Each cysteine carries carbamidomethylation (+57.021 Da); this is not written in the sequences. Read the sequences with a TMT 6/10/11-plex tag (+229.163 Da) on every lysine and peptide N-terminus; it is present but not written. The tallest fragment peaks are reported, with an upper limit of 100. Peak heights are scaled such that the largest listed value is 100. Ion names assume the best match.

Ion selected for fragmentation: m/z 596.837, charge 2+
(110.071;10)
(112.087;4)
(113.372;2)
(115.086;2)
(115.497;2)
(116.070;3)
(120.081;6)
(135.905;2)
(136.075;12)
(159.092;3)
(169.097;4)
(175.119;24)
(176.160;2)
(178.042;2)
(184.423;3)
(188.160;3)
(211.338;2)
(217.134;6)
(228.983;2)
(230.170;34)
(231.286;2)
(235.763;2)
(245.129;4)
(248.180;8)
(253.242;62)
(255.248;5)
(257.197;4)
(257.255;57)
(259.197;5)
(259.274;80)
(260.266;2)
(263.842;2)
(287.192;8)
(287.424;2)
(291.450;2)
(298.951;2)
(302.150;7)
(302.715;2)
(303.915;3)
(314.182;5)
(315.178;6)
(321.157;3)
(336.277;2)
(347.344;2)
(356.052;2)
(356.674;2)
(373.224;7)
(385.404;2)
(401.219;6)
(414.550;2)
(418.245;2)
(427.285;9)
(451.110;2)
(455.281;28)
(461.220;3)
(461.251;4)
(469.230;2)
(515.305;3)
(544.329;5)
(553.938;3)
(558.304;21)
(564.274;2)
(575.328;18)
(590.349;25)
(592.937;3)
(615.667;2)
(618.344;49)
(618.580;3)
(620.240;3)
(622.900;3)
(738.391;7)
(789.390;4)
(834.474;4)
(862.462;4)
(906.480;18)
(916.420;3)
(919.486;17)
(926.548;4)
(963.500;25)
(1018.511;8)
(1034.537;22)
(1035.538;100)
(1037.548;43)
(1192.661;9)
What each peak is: 175.119 = y1 | 575.328 = y5 | 738.391 = y6 | 906.480 = y8 | 287.192 = b1 | 455.281 = b3 | 618.344 = b4 | 862.462 = b6 | 919.486 = b7 | 314.182 = y3-NH3 | 461.251 = y4-NH3 | 558.304 = y5-NH3 | 259.197 = a1 | 427.285 = a3 | 590.349 = a4 | 834.474 = a6 | 1192.661 = precursor | 302.150 = int. PFG | 401.219 = int. PFGV | 112.087 = imm(R-NH3) | 120.081 = imm(F) | 136.075 = imm(Y) | 230.170 = cleaved tag
Likeliest peptide: GPAYPFGVR
How sure: 99%
Mods: only the fixed ones
Formula: C54[13C]4H86N13[15N]O13
Theoretical neutral mass: 1191.6603 Da
Protein's organism: Mytilus galloprovincialis
Observed mass: 1191.659 Da

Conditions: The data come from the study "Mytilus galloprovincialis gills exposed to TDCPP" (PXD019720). The specimen is from Mytilus galloprovincialis. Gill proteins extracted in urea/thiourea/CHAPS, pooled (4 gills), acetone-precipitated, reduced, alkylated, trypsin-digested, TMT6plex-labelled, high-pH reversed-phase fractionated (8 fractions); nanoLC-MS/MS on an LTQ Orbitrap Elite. Experimental condition: run type: fraction series; material: gills; mixed conditions: control, solvent control (acetone) and TDCPP 10 µg/L at 7 and 28 days; extract: high pH reversed-phase peptide fraction; fraction: fraction 8. Proteolysis: trypsin. The instrument used was LTQ Orbitrap Elite.